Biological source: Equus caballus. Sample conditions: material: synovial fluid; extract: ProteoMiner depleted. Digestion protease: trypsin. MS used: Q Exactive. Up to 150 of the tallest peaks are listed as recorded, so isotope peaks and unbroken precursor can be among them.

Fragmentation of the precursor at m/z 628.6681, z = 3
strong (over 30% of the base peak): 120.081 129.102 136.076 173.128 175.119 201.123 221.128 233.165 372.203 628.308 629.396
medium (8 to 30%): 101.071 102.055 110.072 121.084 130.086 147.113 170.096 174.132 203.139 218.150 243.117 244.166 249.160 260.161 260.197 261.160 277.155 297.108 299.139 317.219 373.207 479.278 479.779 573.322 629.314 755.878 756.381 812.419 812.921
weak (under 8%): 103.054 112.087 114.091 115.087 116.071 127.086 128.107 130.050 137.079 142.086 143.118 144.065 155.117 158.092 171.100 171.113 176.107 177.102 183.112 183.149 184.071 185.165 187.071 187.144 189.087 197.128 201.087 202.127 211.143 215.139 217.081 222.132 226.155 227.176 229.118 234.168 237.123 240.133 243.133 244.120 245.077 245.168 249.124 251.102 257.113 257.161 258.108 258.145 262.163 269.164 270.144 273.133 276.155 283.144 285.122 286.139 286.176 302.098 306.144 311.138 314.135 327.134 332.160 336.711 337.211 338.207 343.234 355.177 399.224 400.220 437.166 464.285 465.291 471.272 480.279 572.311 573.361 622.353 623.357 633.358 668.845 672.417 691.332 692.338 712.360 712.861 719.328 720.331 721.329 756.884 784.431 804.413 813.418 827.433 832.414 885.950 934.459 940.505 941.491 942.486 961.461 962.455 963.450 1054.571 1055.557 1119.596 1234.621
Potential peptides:
1. LFLSSTYDLGDILRDR (secure, 99%)
Calculated mass: 1882.9789 Da
Precursor error: +1.9 ppm
Matched intensity: 29%
Bonds covered: 9 of 15
Protein: Corticosteroid-binding globulin (SERPINA6, F7DRS2)
Residues: 304-319
Organism: Equus caballus
Stretches of unproven order: T6-Y7, L9-D11, I12-D15
Fragment annotation:
175.119 y1
672.417 y5
336.711 y5²⁺
479.278 y8²⁺
668.845 y11²⁺
712.360 y12²⁺
755.878 y13²⁺
885.950 y15²⁺
261.160 b2
812.419 b7
158.092 y1-NH3
827.433 y7-NH3
1054.571 y9-H2O
1055.557 y9-NH3
233.165 a2
286.139 internal DLG
399.224 internal LGDI
112.087 imm. R-NH3
120.081 imm. F
136.076 imm. Y
121.084 imm. F M+1
137.079 imm. Y M+1
234.168 a2 M+1
262.163 b2 M+1
479.779 y8²⁺ M+1
480.279 y8²⁺ M+2
712.861 y12²⁺ M+1
756.381 y13²⁺ M+1
756.884 y13²⁺ M+2
813.418 b7 M+1